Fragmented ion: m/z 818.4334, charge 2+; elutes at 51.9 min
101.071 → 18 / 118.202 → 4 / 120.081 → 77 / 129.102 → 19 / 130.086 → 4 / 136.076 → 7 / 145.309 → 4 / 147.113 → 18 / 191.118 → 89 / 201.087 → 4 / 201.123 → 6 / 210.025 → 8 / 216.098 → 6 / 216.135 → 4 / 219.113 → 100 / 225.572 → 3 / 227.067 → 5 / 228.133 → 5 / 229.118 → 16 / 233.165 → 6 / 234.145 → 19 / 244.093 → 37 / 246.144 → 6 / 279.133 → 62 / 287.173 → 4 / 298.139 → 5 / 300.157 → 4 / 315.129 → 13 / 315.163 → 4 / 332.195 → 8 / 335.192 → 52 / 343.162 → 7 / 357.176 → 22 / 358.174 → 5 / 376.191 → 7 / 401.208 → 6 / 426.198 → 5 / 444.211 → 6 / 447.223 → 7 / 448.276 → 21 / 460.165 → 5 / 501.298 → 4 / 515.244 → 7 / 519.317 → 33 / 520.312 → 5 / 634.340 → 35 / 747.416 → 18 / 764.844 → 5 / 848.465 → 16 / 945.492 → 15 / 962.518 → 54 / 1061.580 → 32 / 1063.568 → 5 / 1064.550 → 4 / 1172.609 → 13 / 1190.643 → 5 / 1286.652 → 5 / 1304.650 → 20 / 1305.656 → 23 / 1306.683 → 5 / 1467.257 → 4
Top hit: AFIDQVNTIDAITSK
Reliability: near certain
Formula: C72H118N18O25 | Precursor mass error: +0.4 ppm | Backbone bonds with an ion: 13 of 14 | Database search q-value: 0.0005 | Protein match: Unkown protein (R4WRV4) | Species: Riptortus pedestris
Interpreted peaks:
| m/z | ion |
|---|---|
| 147.113 | y1 |
| 234.145 | y2 |
| 335.192 | y3 |
| 448.276 | y4 |
| 519.317 | y5 |
| 634.340 | y6 |
| 747.416 | y7 |
| 848.465 | y8 |
| 962.518 | y9 |
| 1061.580 | y10 |
| 219.113 | b2 |
| 332.195 | b3 |
| 447.223 | b4 |
| 129.102 | y1-H2O |
| 130.086 | y1-NH3 |
| 216.135 | y2-H2O |
| 501.298 | y5-H2O |
| 945.492 | y9-NH3 |
| 1172.609 | y11-NH3 |
| 1286.652 | y12-H2O |
| 191.118 | a2 |
| 201.123 | internal ID-CO |
| 216.098 | internal NT |
| 228.133 | internal QV |
| 229.118 | internal ID |
| 244.093 | internal DQ |
| 300.157 | internal IDA |
| 315.163 | internal VNT |
| 343.162 | internal DQV |
| 357.176 | internal IDQ |
| 444.211 | internal NTID |
| 101.071 | imm. Q |
| 120.081 | imm. F |

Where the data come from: The protease used was trypsin. Measurements were performed with Q Exactive as the instrument.